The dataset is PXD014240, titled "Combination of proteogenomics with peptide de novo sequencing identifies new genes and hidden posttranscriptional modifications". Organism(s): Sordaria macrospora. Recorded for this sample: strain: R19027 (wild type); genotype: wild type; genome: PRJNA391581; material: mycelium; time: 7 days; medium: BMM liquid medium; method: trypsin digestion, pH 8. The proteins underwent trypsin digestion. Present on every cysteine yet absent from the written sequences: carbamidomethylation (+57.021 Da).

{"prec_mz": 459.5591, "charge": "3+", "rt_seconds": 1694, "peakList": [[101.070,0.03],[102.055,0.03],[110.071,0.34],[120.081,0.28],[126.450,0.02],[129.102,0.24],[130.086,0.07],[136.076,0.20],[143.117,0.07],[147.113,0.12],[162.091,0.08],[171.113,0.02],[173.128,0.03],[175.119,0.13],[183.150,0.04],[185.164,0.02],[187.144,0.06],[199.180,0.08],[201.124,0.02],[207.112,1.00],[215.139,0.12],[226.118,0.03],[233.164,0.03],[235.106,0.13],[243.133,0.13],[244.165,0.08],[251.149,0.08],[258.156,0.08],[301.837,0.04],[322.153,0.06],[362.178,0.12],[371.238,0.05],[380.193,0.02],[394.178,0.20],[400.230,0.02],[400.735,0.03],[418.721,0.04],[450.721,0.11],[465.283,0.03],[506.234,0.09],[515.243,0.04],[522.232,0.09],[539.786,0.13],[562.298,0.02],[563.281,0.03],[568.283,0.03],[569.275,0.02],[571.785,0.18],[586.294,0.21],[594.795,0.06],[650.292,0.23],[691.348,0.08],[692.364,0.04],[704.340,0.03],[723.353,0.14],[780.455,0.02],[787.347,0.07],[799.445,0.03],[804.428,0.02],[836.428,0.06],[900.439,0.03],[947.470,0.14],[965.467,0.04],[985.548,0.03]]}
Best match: SFIELHQAEM[Oxidation]R
Assignment confidence: 0.99
Modifications: oxidation on M10 | Elemental formula: C59H93N17O19S | Calculated monoisotopic mass: 1375.6554 Da | Explained intensity: 67% | Backbone bonds with an ion: 8 of 10 | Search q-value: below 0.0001 | Protein match: Uncharacterized protein (SMACR_02978, A0A8S9A1Z7) | Protein positions: 237-247 | Protein's organism: Sordaria macrospora | Observed mass: 1375.655 Da
Interpreted peaks: 175.119 -> y1+, 322.153 -> y2+, 522.232 -> y4+, 650.292 -> y5+, 787.347 -> y6+, 394.178 -> y6++, 900.439 -> y7+, 450.721 -> y7++, 515.243 -> y8++, 571.785 -> y9++, 235.106 -> b2+, 258.156 -> y2-CH4SO+, 586.294 -> y5-CH4SO+, 723.353 -> y6-CH4SO+, 362.178 -> y6-CH4SO++, 418.721 -> y7-CH4SO++, 506.234 -> y8-H2O++, 539.786 -> y9-CH4SO++, 207.112 -> a2+, 215.139 -> internal-IE-CO, 243.133 -> internal-IE, 251.149 -> internal-LH, 380.193 -> internal-ELH, 101.070 -> immonium Q, 102.055 -> immonium E, 110.071 -> immonium H, 120.081 -> immonium F